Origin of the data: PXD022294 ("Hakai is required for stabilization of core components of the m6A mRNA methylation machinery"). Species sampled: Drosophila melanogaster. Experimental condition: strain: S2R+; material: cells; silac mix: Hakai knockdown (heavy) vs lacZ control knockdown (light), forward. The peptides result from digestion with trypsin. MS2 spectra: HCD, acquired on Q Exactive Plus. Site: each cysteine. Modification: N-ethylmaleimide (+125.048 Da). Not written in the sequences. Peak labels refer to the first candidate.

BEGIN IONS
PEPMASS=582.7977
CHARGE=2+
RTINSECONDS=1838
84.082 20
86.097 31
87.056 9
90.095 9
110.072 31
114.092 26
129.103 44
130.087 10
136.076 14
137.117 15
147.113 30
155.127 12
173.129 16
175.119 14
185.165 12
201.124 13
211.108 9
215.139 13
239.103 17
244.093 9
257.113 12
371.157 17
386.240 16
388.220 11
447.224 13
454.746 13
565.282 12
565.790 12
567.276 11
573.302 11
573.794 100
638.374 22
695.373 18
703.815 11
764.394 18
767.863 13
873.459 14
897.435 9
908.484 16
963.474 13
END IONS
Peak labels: 84.082 Imm-K-17; 87.056 Imm-N; 114.092 a1; 129.103 y1-18; 130.087 y1-17; 136.076 Imm-Y; 147.113 y1; 239.103 b2-18; 257.113 b2; 371.157 b3; 454.746 y7^2+; 567.276 y4; 573.794 parent-18^2+; 695.373 y5; 908.484 y7
Interpretation: [Acetyl]-VDNVKEYQK
Estimated probability: 0.80